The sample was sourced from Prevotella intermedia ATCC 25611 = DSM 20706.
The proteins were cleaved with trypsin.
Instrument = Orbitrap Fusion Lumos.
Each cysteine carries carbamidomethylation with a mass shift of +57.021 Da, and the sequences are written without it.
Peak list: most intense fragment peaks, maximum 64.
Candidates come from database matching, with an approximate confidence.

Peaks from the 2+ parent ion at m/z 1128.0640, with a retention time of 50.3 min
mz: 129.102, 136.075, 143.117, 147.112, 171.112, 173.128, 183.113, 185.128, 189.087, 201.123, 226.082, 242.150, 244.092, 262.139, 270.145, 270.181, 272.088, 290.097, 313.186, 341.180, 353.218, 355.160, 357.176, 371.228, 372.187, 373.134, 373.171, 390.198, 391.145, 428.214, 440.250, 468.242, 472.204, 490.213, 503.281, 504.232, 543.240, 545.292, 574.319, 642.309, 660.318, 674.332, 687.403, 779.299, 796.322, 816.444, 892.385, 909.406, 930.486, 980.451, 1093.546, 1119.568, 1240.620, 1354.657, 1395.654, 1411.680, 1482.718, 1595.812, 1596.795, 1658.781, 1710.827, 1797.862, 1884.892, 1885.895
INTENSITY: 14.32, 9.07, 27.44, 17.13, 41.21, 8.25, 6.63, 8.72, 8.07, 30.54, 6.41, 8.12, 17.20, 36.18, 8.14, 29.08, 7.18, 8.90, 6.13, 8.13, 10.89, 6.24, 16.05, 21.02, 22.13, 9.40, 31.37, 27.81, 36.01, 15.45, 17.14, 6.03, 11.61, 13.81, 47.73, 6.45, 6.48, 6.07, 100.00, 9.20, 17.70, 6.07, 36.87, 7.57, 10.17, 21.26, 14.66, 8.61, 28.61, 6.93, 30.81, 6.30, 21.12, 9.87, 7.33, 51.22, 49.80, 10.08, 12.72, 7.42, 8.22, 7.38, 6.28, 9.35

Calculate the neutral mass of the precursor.
Evaluating 2 × (m/z − 1.00728) gives 2254.113 Da.

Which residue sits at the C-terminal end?
That is lysine (K).

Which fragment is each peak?
y1-H2O	129.102
immonium Y	136.075
a2	143.117
y1	147.112
b2	171.112
int. VT-CO	173.128
int. VT-H2O	183.113
int. IA	185.128
int. TS	189.087
int. VT	201.123
int. NE-H2O	226.082
int. LQ	242.150
int. NE	244.092
y2	262.139
b3	270.181
int. SSD-H2O	272.088
int. SSD	290.097
int. ALQ	313.186
b4-H2O	353.218
int. NEI	357.176
b4	371.228
y3-H2O	372.187
y3-NH3	373.171
y3	390.198
int. TSSD	391.145
int. NEIA	428.214
b5-H2O	440.250
y4	503.281
b6	545.292
y5	574.319
b7-H2O	642.309
b7	660.318
y6	687.403
y7	816.444
y8	930.486
y9	1093.546
y10	1240.620
y11	1354.657
y12	1411.680
y13	1482.718
y14	1595.812
y15	1710.827
y16	1797.862
y17	1884.892
y17 iso1	1885.895

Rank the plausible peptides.
GIVTSSDIAGNFYNEIALQDK
Confidence: secure

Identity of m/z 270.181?
m/z: 270.181 | Ion: b3 | Description: the first 3 residues (GIV), charge 1+

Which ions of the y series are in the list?
y1, y2, y3, y4, y5, y6, y7, y8, y9, y10, y11, y12, y13, y14, y15, y16 and y17.